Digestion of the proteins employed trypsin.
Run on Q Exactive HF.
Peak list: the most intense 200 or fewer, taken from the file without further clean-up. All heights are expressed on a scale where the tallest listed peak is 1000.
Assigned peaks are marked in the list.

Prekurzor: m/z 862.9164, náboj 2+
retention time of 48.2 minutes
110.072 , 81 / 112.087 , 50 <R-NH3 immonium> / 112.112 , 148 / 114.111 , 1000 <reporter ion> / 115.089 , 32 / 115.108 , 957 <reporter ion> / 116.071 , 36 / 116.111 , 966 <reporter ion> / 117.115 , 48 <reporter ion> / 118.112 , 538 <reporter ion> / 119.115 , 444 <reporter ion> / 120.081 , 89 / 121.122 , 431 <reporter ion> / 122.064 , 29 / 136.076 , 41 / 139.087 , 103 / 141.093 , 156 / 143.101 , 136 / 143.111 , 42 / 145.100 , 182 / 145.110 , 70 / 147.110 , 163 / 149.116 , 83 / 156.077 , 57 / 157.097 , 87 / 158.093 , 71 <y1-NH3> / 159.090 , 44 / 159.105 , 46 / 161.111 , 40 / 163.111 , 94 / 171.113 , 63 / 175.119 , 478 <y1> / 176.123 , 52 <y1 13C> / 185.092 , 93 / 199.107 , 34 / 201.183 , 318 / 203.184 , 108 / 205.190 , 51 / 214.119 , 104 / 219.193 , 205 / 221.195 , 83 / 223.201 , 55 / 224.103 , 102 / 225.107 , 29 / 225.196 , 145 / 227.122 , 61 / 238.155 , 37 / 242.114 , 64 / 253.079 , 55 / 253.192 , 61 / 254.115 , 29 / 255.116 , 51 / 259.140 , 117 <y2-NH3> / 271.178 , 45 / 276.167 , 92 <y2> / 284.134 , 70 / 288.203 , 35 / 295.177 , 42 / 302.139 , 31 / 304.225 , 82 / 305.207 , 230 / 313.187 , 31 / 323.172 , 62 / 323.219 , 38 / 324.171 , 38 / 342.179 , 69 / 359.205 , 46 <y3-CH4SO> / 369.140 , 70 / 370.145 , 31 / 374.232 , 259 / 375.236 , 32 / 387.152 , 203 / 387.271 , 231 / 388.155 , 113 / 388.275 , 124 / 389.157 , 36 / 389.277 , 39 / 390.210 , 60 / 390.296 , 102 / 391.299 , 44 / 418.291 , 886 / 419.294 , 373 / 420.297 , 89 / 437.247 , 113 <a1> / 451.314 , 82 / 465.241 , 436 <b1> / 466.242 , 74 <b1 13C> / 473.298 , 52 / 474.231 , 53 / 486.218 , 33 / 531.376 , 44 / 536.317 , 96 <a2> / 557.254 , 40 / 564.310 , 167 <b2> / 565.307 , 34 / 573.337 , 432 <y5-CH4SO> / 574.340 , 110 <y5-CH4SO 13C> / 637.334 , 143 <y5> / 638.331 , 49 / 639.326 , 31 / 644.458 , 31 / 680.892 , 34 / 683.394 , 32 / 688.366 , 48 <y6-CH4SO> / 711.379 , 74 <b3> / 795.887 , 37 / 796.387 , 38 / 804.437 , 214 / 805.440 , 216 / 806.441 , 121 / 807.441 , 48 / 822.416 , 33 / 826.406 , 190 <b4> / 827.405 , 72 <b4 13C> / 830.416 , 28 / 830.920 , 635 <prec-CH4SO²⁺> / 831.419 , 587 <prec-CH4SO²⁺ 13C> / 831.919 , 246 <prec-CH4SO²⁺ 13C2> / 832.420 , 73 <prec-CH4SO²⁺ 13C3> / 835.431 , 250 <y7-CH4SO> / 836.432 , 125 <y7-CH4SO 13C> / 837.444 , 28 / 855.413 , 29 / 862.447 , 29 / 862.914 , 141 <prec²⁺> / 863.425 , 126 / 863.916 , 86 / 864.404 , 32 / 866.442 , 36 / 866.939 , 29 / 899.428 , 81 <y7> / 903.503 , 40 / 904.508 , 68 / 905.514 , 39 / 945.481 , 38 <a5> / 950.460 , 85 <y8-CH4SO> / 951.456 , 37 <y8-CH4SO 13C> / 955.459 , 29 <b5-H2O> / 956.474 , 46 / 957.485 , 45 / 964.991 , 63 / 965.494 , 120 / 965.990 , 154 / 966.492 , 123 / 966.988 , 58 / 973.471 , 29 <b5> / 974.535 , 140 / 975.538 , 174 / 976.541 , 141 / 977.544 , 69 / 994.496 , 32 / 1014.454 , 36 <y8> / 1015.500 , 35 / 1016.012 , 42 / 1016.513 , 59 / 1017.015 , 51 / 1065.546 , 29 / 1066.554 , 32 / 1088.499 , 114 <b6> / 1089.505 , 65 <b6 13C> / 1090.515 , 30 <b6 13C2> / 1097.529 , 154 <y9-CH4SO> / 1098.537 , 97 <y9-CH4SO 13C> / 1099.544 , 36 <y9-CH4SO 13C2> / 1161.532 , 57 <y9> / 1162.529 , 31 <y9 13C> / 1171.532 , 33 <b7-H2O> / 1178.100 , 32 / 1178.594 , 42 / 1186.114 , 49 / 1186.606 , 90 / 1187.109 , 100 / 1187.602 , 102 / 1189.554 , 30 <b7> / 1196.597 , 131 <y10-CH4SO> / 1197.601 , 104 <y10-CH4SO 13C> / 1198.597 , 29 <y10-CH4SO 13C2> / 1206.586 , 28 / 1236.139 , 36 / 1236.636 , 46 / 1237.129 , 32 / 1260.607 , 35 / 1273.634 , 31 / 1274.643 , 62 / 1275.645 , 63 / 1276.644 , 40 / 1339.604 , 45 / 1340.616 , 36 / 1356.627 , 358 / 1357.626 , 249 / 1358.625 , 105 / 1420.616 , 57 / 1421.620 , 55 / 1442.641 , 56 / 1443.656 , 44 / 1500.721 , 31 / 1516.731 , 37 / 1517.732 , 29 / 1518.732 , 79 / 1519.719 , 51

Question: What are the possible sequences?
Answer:
  (+304.21)-C(+57.02)VFDFDTLM(+15.99)TR | 0.99

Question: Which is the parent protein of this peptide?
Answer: Uncharacterized protein (C7M84_011341, A0A423T1F8), residues 98 to 108.